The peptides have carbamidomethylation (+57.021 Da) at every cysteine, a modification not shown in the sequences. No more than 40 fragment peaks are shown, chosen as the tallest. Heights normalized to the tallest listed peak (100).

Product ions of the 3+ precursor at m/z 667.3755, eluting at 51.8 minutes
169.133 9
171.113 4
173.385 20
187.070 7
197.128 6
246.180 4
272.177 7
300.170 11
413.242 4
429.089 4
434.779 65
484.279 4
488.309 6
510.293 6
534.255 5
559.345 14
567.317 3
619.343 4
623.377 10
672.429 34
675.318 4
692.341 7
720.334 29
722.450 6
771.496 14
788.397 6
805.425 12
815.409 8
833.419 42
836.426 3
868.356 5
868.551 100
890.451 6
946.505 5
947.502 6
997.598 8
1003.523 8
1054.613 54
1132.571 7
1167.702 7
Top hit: LWYEGALIGEPVLAELVK
Assignment confidence: very high, 99%
Runners-up: none
PTMs: none
Formula: C96H150N20O26
Error: +0.8 ppm
Bonds covered: 11 of 17
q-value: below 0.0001
Protein match: DL-methionine transporter ATP-binding subunit (FEAC_07280, A0A0D8FWE3)
Residues: 7-24
Observed mass: 1999.105 Da
Residues the ladder does not order: L1-W2, Y3-A6, E15-L16, V17-K18
Fragment ions: int. PV-CO at 169.133, int. IG at 171.113, int. EG at 187.070, int. PV at 197.128, y2+ at 246.180, a2+ at 272.177, b2+ at 300.170, int. LIGE at 413.242, y8++ at 434.779, y4+ at 488.309, int. PVLAE at 510.293, y5+ at 559.345, int. PVLAEL at 623.377, y6+ at 672.429, a6+ at 692.341, b6+ at 720.334, y7+ at 771.496, a7+ at 805.425, b7-H2O+ at 815.409, b7+ at 833.419, y8+ at 868.551, b8+ at 946.505, y9+ at 997.598, b9+ at 1003.523, y10+ at 1054.613, b10+ at 1132.571, y11+ at 1167.702

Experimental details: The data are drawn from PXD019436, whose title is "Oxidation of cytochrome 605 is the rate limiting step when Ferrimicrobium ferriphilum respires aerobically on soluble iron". Organism: Ferrimicrobium acidiphilum DSM 19497. Experimental condition: strain: DSM 19497; material: cells. The digesting enzyme was trypsin. The peptide ions were fragmented by HCD; the mass spectrometer was Orbitrap Fusion.